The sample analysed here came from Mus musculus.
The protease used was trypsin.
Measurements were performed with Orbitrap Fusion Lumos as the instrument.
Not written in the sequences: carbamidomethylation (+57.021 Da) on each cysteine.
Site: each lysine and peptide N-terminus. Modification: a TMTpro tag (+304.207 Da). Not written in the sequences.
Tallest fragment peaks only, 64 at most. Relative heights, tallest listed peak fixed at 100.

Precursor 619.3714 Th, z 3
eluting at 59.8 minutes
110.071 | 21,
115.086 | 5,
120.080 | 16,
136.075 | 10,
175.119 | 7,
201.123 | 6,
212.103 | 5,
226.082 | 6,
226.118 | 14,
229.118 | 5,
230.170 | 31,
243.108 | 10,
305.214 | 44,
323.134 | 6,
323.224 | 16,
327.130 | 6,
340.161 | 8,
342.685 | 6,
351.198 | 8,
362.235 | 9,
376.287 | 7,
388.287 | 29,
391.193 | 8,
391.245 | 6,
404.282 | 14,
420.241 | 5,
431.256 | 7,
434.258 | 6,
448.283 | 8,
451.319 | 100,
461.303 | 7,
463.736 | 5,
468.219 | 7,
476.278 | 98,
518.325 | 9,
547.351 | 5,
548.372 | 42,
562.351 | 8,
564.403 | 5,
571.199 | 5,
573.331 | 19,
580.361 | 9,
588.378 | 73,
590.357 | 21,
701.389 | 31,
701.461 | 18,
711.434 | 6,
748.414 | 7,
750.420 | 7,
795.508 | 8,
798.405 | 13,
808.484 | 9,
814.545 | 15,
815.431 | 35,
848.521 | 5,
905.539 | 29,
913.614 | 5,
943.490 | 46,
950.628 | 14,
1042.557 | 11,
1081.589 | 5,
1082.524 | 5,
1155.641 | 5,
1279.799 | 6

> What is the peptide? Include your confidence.
GNPQNQVLLHK (firm, 99%)

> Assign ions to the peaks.
451.319	y1
588.378	y2
701.461	y3
814.545	y4
913.614	y5
362.235	b1
476.278	b2
573.331	b3
701.389	b4
815.431	b5
943.490	b6
1042.557	b7
1155.641	b8
798.405	b5-17
448.283	a2
212.103	internal NP
226.118	internal PQ
243.108	internal QN
340.161	internal NPQ
468.219	internal PQNQ
110.071	Imm-H
305.214	whole tag

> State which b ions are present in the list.
b1, b2, b3, b4, b5, b6, b7 and b8.